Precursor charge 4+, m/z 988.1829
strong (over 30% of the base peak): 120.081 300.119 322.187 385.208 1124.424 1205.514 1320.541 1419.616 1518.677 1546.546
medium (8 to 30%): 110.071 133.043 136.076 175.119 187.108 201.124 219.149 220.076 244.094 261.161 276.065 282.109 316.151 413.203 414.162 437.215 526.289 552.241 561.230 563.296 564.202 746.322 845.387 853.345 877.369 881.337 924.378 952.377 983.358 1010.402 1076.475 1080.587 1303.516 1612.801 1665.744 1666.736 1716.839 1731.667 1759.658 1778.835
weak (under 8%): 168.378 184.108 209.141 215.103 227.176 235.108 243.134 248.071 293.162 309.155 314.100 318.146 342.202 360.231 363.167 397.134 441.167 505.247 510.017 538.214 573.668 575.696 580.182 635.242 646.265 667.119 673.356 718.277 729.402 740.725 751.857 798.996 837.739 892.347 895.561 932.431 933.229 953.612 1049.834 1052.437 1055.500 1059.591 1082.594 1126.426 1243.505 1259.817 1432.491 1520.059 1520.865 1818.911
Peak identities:
- b10, 1124.424
- int. PSD, 300.119
- b13, 1546.546
- Imm-F, 120.081
- y2, 322.187
- y13, 1419.616
- y14, 1518.677
- y12, 1320.541
- y11, 1205.514
- int. SV, 187.108
- y15 iso1, 1666.736
- int. PSDI, 413.203
- y10, 1076.475
- y16, 1778.835
- a1, 133.043
- y6, 746.322
- Imm-H, 110.071
- y15, 1665.744
- b4, 564.202
- int. NPSD, 414.162
- y3, 437.215
- Imm-Y, 136.076
- a7, 853.345
- int. IF, 261.161
- b15, 1759.658
- int. C(cam)D, 276.065
- b8, 952.377
- int. PSD-H2O, 282.109
- b7, 881.337
- y1, 175.119
- int. SDI, 316.151
- a8, 924.378
- int. PSDII, 526.289
- y7, 845.387
- a15, 1731.667
- y4, 552.241
- int. PGYAGD, 561.230
- int. AGD, 244.094
- a2, 220.076
- y12-NH3, 1303.516
- int. DV, 215.103
- int. PSDIIF, 673.356
- int. PGY, 318.146
- int. YA, 235.108
- b2, 248.071
- int. II, 227.176
- y8, 932.431
- int. DII, 342.202
- b6, 718.277
- int. IFV, 360.231
- b7(2+), 441.167
Putative peptide: C(cam)SC(cam)RPGYAGDFC(cam)DVNPSDIIFVVDESGSVGHDDFR
How sure: near certain
PTMs: carbamidomethylation on C1, carbamidomethylation on C3 and carbamidomethylation on C12
Chemical formula: C167H245N47O59S3
Bond coverage: 22 of 34
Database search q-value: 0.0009
Source protein: WNT inhibitory factor 1 (MGAL_10B008048, A0A8B6DZ40)
Residues: 118-152
Observed mass: 3948.702 Da

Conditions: The sample was obtained from Mytilus galloprovincialis. Enzyme used for proteolysis: trypsin. Analysis was carried out on LTQ Orbitrap Elite.